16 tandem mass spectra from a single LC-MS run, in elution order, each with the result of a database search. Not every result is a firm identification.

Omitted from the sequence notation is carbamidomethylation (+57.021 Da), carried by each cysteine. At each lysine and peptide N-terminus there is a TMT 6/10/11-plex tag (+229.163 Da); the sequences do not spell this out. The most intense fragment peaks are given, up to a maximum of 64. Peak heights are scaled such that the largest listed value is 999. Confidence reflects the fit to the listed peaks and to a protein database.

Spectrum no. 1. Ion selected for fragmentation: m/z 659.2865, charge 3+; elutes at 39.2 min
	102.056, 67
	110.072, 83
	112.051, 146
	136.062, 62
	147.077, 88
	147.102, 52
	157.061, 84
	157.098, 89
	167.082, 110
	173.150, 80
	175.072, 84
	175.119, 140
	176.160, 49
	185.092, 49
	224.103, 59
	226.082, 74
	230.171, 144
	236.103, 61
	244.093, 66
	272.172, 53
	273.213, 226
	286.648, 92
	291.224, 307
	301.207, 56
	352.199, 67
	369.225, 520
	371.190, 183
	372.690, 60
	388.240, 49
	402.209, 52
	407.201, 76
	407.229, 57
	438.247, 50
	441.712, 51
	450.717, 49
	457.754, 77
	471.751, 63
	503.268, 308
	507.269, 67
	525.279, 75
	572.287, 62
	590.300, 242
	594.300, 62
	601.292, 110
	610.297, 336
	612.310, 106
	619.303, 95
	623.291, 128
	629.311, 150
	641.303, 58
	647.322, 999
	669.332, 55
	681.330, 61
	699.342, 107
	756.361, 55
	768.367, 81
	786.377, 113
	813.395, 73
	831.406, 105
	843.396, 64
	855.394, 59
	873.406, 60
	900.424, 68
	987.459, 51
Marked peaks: {"147.077": "internal SS-CO", "157.061": "internal SS-H2O", "157.098": "internal PS-CO", "167.082": "internal PS-H2O", "175.072": "internal SS", "175.119": "y1", "185.092": "internal PS", "230.171": "tag ion", "272.172": "y2", "273.213": "a1", "301.207": "b1", "352.199": "y3-NH3", "369.225": "y3", "388.240": "b2", "438.247": "y4-H3PO4", "503.268": "b3", "525.279": "y5-H3PO4", "572.287": "b4-H2O", "590.300": "b4", "612.310": "y6-H3PO4", "629.311": "b5-H2O", "647.322": "b5", "699.342": "y7-H3PO4", "786.377": "y8-H3PO4", "813.395": "b7-H2O", "831.406": "b7", "873.406": "y9-H3PO4", "900.424": "b8-H2O", "987.459": "b9-H2O"}
Peptide call: ASDSGPSSSSSSSSS[Phospho]PPR
Estimated confidence: 0.95
Formula: C71[13C]4H124N22[15N]O37P
Precursor mass error: +0.3 ppm
Intensity explained: 58%
Bonds covered: 9 of 17
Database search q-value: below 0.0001
Precursor neutral mass: 1974.838 Da

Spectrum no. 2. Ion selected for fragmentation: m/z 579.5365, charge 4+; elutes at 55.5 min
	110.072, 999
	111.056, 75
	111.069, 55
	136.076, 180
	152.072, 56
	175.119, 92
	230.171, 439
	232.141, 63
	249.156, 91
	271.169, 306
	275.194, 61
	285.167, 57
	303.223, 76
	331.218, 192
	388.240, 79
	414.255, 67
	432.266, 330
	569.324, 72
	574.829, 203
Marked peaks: {"110.072": "immonium H", "136.076": "immonium Y", "175.119": "y1", "230.171": "tag ion", "232.141": "y2", "285.167": "b3^2+", "303.223": "a1", "331.218": "b1", "414.255": "b2-H2O", "432.266": "b2", "569.324": "b3", "574.829": "y8-H3PO4^2+"}
Peptide call: TTHYGS[Phospho]LPQKS[Phospho]QHGR
Estimated confidence: 0.60
Other possibilities: TTHY[Phospho]GSLPQKS[Phospho]QHGR 0.25
Precursor neutral mass: 2314.117 Da

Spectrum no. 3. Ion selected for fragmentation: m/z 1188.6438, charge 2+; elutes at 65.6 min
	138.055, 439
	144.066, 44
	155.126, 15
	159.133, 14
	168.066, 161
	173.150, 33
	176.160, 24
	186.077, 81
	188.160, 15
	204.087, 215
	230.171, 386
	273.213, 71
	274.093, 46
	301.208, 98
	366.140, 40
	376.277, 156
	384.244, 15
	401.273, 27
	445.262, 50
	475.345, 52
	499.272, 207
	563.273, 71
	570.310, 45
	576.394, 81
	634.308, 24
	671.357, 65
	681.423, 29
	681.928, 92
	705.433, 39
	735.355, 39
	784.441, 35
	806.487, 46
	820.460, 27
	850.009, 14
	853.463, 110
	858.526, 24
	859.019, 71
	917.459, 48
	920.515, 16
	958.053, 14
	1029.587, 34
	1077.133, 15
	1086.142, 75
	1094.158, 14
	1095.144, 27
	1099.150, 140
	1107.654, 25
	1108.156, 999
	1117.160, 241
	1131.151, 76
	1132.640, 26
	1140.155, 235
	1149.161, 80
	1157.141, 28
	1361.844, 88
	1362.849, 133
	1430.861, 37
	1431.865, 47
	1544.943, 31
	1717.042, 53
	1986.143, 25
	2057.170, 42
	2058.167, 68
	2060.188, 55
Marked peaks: {"230.171": "tag ion", "273.213": "a1", "301.208": "b1", "376.277": "y1", "384.244": "b2-CH4SO", "475.345": "y2", "499.272": "b3-CH4SO", "563.273": "b3", "570.310": "b4-CH4SO", "576.394": "y3", "634.308": "b4", "671.357": "b5-CH4SO", "681.423": "y8^2+", "705.433": "y4", "735.355": "b5", "784.441": "b6-CH4SO", "806.487": "y5", "858.526": "y12-H3PO4^2+", "917.459": "b7-H3PO4", "1361.844": "y8", "1362.849": "y8 13C", "1430.861": "y9-H3PO4", "1431.865": "y9-H3PO4 13C"}
Peptide call: AM[Oxidation]DATLS[Phospho]PTKTETVK
Estimated confidence: 0.95
Formula: C91[13C]12H178N20[15N]3O35PS
Precursor mass error: +4.3 ppm
Intensity explained: 32%
Bonds covered: 10 of 14
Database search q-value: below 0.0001
Precursor neutral mass: 2375.273 Da

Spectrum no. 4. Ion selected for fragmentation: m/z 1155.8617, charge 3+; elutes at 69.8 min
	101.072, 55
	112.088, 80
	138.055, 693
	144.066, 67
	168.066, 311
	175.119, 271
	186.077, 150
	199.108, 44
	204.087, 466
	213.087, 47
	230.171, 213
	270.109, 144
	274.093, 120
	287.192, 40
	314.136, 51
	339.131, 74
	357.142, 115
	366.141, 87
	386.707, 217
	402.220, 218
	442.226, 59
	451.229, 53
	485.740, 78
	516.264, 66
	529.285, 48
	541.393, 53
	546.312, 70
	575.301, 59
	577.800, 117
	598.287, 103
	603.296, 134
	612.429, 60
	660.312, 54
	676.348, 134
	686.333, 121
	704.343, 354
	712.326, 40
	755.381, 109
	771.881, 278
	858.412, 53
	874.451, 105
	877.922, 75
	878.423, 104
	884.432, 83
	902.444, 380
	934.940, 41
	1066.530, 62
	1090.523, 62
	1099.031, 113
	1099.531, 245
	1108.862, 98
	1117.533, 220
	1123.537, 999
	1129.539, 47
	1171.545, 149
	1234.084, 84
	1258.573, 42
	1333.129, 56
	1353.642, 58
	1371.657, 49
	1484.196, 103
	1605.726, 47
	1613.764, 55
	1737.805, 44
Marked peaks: {"101.072": "immonium Q", "112.088": "immonium R-NH3", "175.119": "y1", "230.171": "tag ion", "270.109": "internal PGD", "287.192": "b1", "314.136": "internal PDT", "357.142": "internal PGDS", "386.707": "y6^2+", "402.220": "b2", "442.226": "y7-H2O^2+", "451.229": "y7^2+", "485.740": "y8-H3PO4^2+", "516.264": "b4", "529.285": "y4-NH3", "546.312": "y4", "575.301": "a5", "577.800": "y10-H3PO4^2+", "598.287": "internal PGDSLQ", "603.296": "b5", "676.348": "a6", "686.333": "b6-H2O", "704.343": "b6", "755.381": "y6-NH3", "771.881": "y14-H3PO4^2+", "874.451": "a8", "877.922": "y16-H3PO4^2+", "878.423": "y16-H3PO4^2+ 13C", "884.432": "b8-H2O", "902.444": "b8", "934.940": "y17-H3PO4^2+", "1099.031": "y20-H3PO4^2+", "1099.531": "y20-H3PO4^2+ 13C", "1171.545": "b11", "1258.573": "b12", "1353.642": "b13-H2O", "1371.657": "b13", "1613.764": "b15"}
Peptide call: GDGGSTPTPGDSLQNPDTASEALS[Phospho]EPESQRR
Estimated confidence: 0.90
Formula: C134[13C]4H223N41[15N]O60P
Precursor mass error: +2.9 ppm
Intensity explained: 53%
Bonds covered: 14 of 30
Precursor neutral mass: 3464.563 Da

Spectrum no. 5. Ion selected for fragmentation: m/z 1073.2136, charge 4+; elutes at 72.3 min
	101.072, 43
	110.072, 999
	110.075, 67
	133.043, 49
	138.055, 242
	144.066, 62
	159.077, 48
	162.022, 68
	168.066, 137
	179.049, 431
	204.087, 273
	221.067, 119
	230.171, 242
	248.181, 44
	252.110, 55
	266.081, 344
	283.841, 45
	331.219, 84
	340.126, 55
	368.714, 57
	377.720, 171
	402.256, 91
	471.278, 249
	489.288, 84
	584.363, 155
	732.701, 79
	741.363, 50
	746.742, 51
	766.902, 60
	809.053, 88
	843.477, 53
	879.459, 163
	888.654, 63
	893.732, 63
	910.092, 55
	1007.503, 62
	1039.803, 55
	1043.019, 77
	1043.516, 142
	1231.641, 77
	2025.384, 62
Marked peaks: {"101.072": "immonium Q", "110.072": "immonium H", "133.043": "immonium C(cam)", "159.077": "internal AS", "179.049": "y1", "230.171": "tag ion", "252.110": "internal NH", "266.081": "y2", "331.219": "b1", "340.126": "internal HSD", "402.256": "b2", "471.278": "b3-H2O", "489.288": "b3", "584.363": "b4-H2O", "843.477": "b7-H3PO4", "1007.503": "b18-H3PO4^2+", "1043.019": "b19-H3PO4^2+", "1043.516": "b19-H3PO4^2+ 13C", "1231.641": "b11-H3PO4"}
Peptide call: TASLT[Phospho]SASSVDGSRPQPCAHSDSSEGM[Oxidation]GQVNHTMEVSC
Estimated confidence: 0.15
Other possibilities: TASLT[Phospho]SASSVDGSRPQPCAHSDSSEGMGQVNHTM[Oxidation]EVSC 0.15; TASLTS[Phospho]ASSVDGSRPQPCAHSDSSEGM[Oxidation]GQVNHTMEVSC 0.10; TAS[Phospho]LTSASSVDGSRPQPCAHSDSSEGM[Oxidation]GQVNHTMEVSC 0.10
Precursor neutral mass: 4288.825 Da

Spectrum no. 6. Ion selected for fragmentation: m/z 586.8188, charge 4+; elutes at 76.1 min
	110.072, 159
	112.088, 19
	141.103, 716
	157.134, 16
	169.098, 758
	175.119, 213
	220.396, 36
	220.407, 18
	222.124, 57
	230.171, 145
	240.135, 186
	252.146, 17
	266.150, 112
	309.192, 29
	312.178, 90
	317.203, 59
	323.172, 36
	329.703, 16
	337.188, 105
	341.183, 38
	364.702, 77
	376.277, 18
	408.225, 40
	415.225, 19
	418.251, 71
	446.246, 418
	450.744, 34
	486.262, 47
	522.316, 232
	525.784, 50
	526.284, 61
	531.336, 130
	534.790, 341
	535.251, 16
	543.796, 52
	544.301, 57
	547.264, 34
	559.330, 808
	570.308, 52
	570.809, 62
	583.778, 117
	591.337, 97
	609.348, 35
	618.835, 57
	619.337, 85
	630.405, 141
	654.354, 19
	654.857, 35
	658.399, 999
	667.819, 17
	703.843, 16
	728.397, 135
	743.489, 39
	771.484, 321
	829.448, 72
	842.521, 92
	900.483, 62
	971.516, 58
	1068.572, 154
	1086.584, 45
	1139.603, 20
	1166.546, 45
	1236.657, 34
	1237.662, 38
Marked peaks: {"110.072": "immonium H", "112.088": "immonium R-NH3", "141.103": "internal AP-CO", "169.098": "internal AP", "175.119": "y1", "230.171": "tag ion", "240.135": "internal APA", "266.150": "internal PAP", "312.178": "y2", "317.203": "b1", "337.188": "internal APAP", "341.183": "internal PAAT", "364.702": "y6-H3PO4^2+", "408.225": "internal PAPAA", "415.225": "y7-H3PO4^2+", "418.251": "a2", "446.246": "b2", "450.744": "y8-H3PO4^2+", "486.262": "y9-H3PO4^2+", "522.316": "y4", "531.336": "a3", "534.790": "y10-H3PO4^2+", "535.251": "y9^2+", "559.330": "b3", "570.308": "y11-H3PO4^2+", "570.809": "y11-H3PO4^2+ 13C", "583.778": "y10^2+", "591.337": "y5-H3PO4", "618.835": "y12-H3PO4^2+", "619.337": "y12-H3PO4^2+ 13C", "630.405": "a4", "654.354": "y13-H3PO4^2+", "658.399": "b4", "667.819": "y12^2+", "728.397": "y6-H3PO4", "743.489": "a5", "771.484": "b5", "829.448": "y7-H3PO4", "842.521": "b6", "900.483": "y8-H3PO4", "971.516": "y9-H3PO4", "1068.572": "y10-H3PO4", "1139.603": "y11-H3PO4", "1166.546": "y10", "1236.657": "y12-H3PO4", "1237.662": "y12-H3PO4 13C"}
Peptide call: SELVLAPAPAPAATHS[Phospho]PLHR
Estimated confidence: 0.99
Formula: C99[13C]4H168N28[15N]O31P
Precursor mass error: +6.7 ppm
Intensity explained: 92%
Bonds covered: 12 of 19
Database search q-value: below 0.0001
Precursor neutral mass: 2343.246 Da

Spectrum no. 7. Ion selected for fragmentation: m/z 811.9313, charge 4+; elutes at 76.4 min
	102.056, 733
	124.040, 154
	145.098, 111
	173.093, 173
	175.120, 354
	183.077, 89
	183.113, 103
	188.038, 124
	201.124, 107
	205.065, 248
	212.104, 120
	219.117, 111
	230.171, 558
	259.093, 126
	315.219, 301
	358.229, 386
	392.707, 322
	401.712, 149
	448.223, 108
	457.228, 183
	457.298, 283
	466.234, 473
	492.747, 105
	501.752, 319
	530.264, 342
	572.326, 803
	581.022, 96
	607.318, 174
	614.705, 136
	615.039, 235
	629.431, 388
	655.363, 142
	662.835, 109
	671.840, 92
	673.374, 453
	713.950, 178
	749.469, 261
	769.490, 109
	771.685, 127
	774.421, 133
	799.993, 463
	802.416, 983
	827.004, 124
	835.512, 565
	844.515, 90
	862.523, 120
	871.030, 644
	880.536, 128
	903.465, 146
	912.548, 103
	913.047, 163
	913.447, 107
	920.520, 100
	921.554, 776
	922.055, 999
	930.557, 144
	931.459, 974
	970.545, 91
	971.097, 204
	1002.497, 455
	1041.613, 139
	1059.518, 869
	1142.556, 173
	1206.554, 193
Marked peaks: {"102.056": "immonium E", "145.098": "internal TA-CO", "173.093": "internal TA", "175.120": "y1", "183.113": "internal VT-H2O", "201.124": "internal VT", "205.065": "internal GM[Oxidation]", "230.171": "tag ion", "259.093": "internal EE", "315.219": "y3^2+", "358.229": "b1", "457.298": "b2", "572.326": "b3", "629.431": "y3", "655.363": "b4-H2O", "673.374": "b4", "713.950": "y9-H3PO4^2+", "749.469": "y10-H3PO4^2+", "769.490": "y5-H3PO4", "774.421": "a5", "799.993": "y11-H3PO4^2+", "802.416": "b5", "835.512": "y12-H3PO4^2+", "871.030": "y13-H3PO4^2+", "903.465": "a6", "913.447": "b6-H2O", "921.554": "y14-H3PO4^2+", "922.055": "y14-H3PO4^2+ 13C", "931.459": "b6", "970.545": "y14^2+", "971.097": "y15-H3PO4^2+", "1002.497": "b7", "1059.518": "b8", "1142.556": "b9-CH4SO", "1206.554": "b9"}
Peptide call: QVDTEEAGM[Oxidation]VTAATASNVKAS[Phospho]PKR
Estimated confidence: 0.95
Other possibilities: QVDTEEAGM[Oxidation]VTAATAS[Phospho]NVKASPKR 0.05
Formula: C125[13C]12H234N34[15N]3O48PS
Precursor mass error: +5.6 ppm
Intensity explained: 74%
Bonds covered: 12 of 23
Precursor neutral mass: 3243.696 Da

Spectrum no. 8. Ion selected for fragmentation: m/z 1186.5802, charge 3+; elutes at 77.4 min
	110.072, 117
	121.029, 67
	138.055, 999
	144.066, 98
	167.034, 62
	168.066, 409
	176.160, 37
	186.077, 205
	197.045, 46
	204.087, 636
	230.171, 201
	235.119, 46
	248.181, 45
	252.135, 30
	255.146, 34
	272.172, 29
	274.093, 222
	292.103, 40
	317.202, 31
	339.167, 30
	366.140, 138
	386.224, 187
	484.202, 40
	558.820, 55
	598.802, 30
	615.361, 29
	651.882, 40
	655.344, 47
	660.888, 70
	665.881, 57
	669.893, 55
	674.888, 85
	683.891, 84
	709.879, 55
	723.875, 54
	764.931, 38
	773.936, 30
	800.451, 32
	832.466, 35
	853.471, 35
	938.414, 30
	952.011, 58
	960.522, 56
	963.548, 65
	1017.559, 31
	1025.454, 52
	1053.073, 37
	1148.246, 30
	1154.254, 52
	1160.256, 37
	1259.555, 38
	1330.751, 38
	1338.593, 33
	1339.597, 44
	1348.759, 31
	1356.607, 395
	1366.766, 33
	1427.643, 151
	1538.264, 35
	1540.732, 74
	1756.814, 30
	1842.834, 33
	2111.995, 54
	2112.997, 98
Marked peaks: {"110.072": "immonium H", "230.171": "tag ion", "252.135": "y5^2+", "255.146": "y2-NH3", "272.172": "y2", "317.202": "b1", "339.167": "y7^2+", "386.224": "b2-H3PO4", "484.202": "b2", "598.802": "b6^2+", "655.344": "b7^2+", "674.888": "b8-H3PO4^2+", "723.875": "b8^2+", "773.936": "b10-H3PO4^2+", "938.414": "y10", "960.522": "b14-H3PO4^2+", "963.548": "internal PKEELH", "1025.454": "y11", "1259.555": "y13", "1338.593": "y14-H2O", "1339.597": "y14-NH3", "1348.759": "b8-H3PO4", "1356.607": "y14", "1427.643": "y15", "1540.732": "y16", "1842.834": "y19", "2111.995": "y22", "2112.997": "y22 13C"}
Peptide call: SS[Phospho]PKEELHPTASSQLAPSFSSSSSSSSGPR
Estimated confidence: 0.95
Formula: C141[13C]8H240N39[15N]2O57P
Precursor mass error: +2.8 ppm
Intensity explained: 34%
Bonds covered: 15 of 29
Precursor neutral mass: 3556.719 Da

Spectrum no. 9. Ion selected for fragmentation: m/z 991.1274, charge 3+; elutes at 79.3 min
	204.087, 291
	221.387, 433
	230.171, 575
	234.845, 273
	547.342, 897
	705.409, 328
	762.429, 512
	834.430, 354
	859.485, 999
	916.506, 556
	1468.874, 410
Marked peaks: {"230.171": "tag ion", "547.342": "y4", "705.409": "y6", "762.429": "y7", "859.485": "y8", "916.506": "y9"}
Peptide call: TS[Phospho]SFAEPGGGGGGGGGGPGGSASGPGGTGGGK
Estimated confidence: 0.20
Other possibilities: T[Phospho]SSFAEPGGGGGGGGGGPGGSASGPGGTGGGK 0.20; TSS[Phospho]FAEPGGGGGGGGGGPGGSASGPGGTGGGK 0.15
Precursor neutral mass: 2970.360 Da

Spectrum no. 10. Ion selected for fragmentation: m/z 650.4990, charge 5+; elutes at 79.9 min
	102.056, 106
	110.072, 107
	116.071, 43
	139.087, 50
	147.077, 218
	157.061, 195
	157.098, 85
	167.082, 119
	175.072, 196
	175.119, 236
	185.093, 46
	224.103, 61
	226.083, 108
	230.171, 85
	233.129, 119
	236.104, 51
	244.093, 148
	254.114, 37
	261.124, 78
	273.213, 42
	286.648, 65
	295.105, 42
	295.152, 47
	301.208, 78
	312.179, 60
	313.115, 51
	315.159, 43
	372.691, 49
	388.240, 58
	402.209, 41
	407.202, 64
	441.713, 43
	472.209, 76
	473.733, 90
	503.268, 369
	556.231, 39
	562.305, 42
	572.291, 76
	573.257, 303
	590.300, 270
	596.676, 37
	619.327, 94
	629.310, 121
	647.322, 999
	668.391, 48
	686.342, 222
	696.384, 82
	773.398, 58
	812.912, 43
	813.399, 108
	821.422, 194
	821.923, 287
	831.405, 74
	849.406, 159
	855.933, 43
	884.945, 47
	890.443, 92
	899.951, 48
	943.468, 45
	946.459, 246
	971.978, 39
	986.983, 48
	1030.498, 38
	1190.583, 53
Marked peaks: {"110.072": "immonium H", "147.077": "internal SS-CO", "157.061": "internal SS-H2O", "157.098": "internal PS-CO", "167.082": "internal PS-H2O", "175.072": "internal SS", "175.119": "y1", "185.093": "internal PS", "230.171": "tag ion", "233.129": "internal PY-CO", "261.124": "internal PY", "273.213": "a1", "295.152": "y2-NH3", "301.208": "b1", "312.179": "y2", "388.240": "b2", "472.209": "y3", "473.733": "y7^2+", "503.268": "b3", "556.231": "y4-NH3", "562.305": "a4", "572.291": "b4-H2O", "573.257": "y4", "590.300": "b4", "619.327": "a5", "629.310": "b5-H2O", "647.322": "b5", "686.342": "y5", "696.384": "internal PPRTPF", "812.912": "y13-NH3^2+", "813.399": "b7-H2O", "821.422": "y13^2+", "821.923": "y13^2+ 13C", "831.405": "b7", "849.406": "y6", "855.933": "y14-H3PO4^2+", "946.459": "y7", "1190.583": "y9"}
Peptide call: ASDSGPSSSSSSSSS[Phospho]PPRTPFPYITCHR
Estimated confidence: 0.80
Precursor neutral mass: 3247.459 Da

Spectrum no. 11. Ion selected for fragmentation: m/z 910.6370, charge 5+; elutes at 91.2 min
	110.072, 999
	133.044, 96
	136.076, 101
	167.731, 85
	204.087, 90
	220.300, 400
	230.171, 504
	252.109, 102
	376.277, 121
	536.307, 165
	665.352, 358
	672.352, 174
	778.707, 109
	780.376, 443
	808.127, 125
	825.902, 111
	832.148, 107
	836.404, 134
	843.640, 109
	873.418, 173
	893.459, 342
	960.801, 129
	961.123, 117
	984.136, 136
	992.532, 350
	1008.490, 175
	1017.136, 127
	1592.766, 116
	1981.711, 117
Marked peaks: {"110.072": "immonium H", "133.044": "immonium C(cam)", "136.076": "immonium Y", "230.171": "tag ion", "252.109": "internal NH", "376.277": "y1", "536.307": "y2", "665.352": "y3", "780.376": "y4", "893.459": "y5", "992.532": "y6", "1017.136": "b21^3+"}
Peptide call: T[Phospho]QSIYDDKNHRESNSNQCVYAAHNSVVIDECK
Estimated confidence: 0.30
Other possibilities: TQS[Phospho]IYDDKNHRESNSNQCVYAAHNSVVIDECK 0.15
Precursor neutral mass: 4548.149 Da

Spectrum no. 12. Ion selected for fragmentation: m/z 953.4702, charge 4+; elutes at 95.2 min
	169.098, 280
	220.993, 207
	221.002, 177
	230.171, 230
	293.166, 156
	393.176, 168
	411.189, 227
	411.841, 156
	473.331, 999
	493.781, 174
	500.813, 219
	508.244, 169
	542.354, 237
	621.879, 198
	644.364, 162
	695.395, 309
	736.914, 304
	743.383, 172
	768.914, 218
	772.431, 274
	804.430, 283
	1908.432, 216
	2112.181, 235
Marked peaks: {"169.098": "internal PA", "230.171": "tag ion", "411.189": "internal ESPP", "473.331": "y2", "500.813": "b5^2+", "508.244": "internal PPPSE", "542.354": "y3-H3PO4", "621.879": "b7^2+", "695.395": "b8^2+", "768.914": "b9^2+", "804.430": "b10^2+"}
Peptide call: KTPQSLEM[Oxidation]M[Oxidation]AIESPPPSEPAAAECQS[Phospho]PK
Estimated confidence: 0.85
Other possibilities: KTPQSLEM[Oxidation]M[Oxidation]AIES[Phospho]PPPSEPAAAECQSPK 0.05
Formula: C151[13C]12H268N36[15N]3O56PS3
Precursor mass error: -0.5 ppm
Intensity explained: 58%
Bonds covered: 6 of 27
Precursor neutral mass: 3809.852 Da

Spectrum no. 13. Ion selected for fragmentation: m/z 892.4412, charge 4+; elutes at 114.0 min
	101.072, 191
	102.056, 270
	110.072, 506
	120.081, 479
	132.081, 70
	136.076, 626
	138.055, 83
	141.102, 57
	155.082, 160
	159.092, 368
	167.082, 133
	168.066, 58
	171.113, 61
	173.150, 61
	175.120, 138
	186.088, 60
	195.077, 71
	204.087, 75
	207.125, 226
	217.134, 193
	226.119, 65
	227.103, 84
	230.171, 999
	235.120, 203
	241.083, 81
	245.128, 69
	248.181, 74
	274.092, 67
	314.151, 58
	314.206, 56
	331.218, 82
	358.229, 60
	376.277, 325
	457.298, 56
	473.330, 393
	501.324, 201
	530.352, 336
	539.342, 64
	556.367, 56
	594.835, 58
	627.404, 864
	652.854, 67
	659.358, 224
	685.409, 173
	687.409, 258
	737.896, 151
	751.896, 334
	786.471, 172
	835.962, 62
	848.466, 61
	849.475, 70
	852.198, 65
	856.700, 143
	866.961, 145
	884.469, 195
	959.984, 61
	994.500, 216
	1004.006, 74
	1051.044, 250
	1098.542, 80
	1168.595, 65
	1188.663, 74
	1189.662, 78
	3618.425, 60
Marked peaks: {"102.056": "immonium E", "110.072": "immonium H", "136.076": "immonium Y", "159.092": "immonium W", "230.171": "tag ion", "331.218": "b1", "376.277": "y1", "473.330": "a3", "501.324": "b3", "539.342": "y2", "687.409": "b4", "786.471": "b5", "866.961": "y12^2+", "959.984": "y14^2+", "994.500": "y15-H3PO4^2+", "1051.044": "y16-H3PO4^2+"}
Peptide call: TVAWVSNM[Oxidation]PHLS[Phospho]ADIESAHIEREEYK
Estimated confidence: 0.90
Formula: C148[13C]8H243N38[15N]2O51PS
Precursor mass error: +1.1 ppm
Intensity explained: 44%
Bonds covered: 8 of 25
Precursor neutral mass: 3565.736 Da

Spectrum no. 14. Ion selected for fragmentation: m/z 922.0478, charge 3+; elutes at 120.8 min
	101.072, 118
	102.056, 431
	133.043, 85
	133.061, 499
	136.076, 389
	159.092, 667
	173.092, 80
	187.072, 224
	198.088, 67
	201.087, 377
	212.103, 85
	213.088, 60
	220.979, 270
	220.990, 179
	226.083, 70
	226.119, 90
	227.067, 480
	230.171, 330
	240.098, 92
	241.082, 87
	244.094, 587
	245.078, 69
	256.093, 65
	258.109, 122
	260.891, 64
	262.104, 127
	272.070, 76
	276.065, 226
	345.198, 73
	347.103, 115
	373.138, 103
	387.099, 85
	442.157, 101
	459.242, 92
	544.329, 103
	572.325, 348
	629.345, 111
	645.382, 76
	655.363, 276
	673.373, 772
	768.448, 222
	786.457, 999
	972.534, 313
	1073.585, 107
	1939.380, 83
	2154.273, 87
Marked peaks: {"102.056": "immonium E", "133.043": "immonium C(cam)", "133.061": "y1", "159.092": "immonium W", "173.092": "internal AE-CO", "187.072": "internal GE", "201.087": "internal AE", "230.171": "tag ion", "240.098": "internal AGE-H2O", "244.094": "y2-H2O", "245.078": "y2-NH3", "258.109": "internal AGE", "262.104": "y2", "276.065": "internal CD", "345.198": "b1", "347.103": "internal CDA", "373.138": "y4-NH3", "459.242": "b2", "544.329": "a3", "572.325": "b3", "645.382": "a4", "655.363": "b4-H2O", "673.373": "b4", "768.448": "b5-H2O", "786.457": "b5", "972.534": "b6", "1073.585": "b7"}
Peptide call: DNLTLWTS[Phospho]DSAGEECDAAEGAEN
Estimated confidence: 0.45
Other possibilities: DNLTLWTSDS[Phospho]AGEECDAAEGAEN 0.40
Precursor neutral mass: 2763.122 Da

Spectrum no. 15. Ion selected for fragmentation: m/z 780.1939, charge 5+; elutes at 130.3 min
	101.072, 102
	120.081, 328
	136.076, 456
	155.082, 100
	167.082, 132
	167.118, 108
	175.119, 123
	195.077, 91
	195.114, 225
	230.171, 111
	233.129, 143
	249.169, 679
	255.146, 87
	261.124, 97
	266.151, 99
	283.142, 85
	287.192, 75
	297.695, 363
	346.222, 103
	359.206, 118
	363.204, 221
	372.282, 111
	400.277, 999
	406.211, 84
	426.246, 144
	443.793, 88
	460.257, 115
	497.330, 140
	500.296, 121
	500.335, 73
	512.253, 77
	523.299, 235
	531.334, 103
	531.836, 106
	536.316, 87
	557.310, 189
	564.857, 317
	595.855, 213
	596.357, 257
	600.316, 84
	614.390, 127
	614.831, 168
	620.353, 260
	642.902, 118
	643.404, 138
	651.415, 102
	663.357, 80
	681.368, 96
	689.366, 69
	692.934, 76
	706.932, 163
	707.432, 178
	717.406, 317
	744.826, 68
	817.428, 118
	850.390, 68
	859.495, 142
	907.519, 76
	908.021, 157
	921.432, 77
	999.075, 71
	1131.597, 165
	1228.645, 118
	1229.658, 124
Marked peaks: {"101.072": "immonium Q", "120.081": "immonium F", "136.076": "immonium Y", "175.119": "y1", "230.171": "tag ion", "266.151": "internal APP", "287.192": "b1", "359.206": "y7^2+", "363.204": "internal APPP", "372.282": "a2", "400.277": "b2", "426.246": "y4", "460.257": "internal PPPPA", "497.330": "b3", "523.299": "y5", "557.310": "internal PPPPPA", "614.831": "y12-H3PO4^2+", "620.353": "y6", "663.357": "y13-H3PO4^2+", "717.406": "y7", "1131.597": "y11-H3PO4", "1228.645": "y12-H3PO4", "1229.658": "y12-H3PO4 13C"}
Peptide call: GIPPPPQTAPPPPPAPYYFDSGPPPTFS[Phospho]PPPPPGR
Estimated confidence: 0.75
Other possibilities: GIPPPPQTAPPPPPAPYYFDSGPPPT[Phospho]FSPPPPPGR 0.15
Precursor neutral mass: 3895.933 Da

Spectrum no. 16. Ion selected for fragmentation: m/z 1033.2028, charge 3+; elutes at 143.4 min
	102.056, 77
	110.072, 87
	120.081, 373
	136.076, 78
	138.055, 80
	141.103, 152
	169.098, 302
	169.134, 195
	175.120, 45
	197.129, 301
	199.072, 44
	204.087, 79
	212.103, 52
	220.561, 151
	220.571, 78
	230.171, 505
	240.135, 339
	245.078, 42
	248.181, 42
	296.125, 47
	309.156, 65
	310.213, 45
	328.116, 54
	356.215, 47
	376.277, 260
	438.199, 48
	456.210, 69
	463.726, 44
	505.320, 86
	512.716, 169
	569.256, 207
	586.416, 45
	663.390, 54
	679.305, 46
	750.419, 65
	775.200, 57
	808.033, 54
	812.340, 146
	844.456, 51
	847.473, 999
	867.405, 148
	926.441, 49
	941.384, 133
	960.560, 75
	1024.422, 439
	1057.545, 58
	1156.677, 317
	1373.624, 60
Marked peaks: {"102.056": "immonium E", "120.081": "immonium F", "141.103": "internal PA-CO", "169.098": "internal PA", "169.134": "internal PV-CO", "197.129": "internal PV", "230.171": "tag ion", "240.135": "internal PAA", "245.078": "internal DE", "310.213": "internal PVI", "356.215": "b2-H3PO4", "376.277": "y1", "456.210": "internal PAASE", "505.320": "y2", "663.390": "y4", "679.305": "b5-H2O", "750.419": "y5", "812.340": "b6", "847.473": "y6", "941.384": "b7", "960.560": "y7", "1024.422": "b8-H2O", "1057.545": "b9-H3PO4", "1156.677": "y9", "1373.624": "b11"}
Peptide call: GS[Phospho]GSVDETLFALPAASEPVIPSSAEK
Estimated confidence: 0.80
Other possibilities: GSGS[Phospho]VDETLFALPAASEPVIPSSAEK 0.10
Precursor neutral mass: 3096.587 Da

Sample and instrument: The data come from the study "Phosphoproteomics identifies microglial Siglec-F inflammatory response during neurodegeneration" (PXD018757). The sample material stems from Mus musculus. Sample details: method: TMT labelled, phosphopeptide enrichment, LC-MS/MS. Proteolysis: trypsin. Note that fragmentation was by HCD.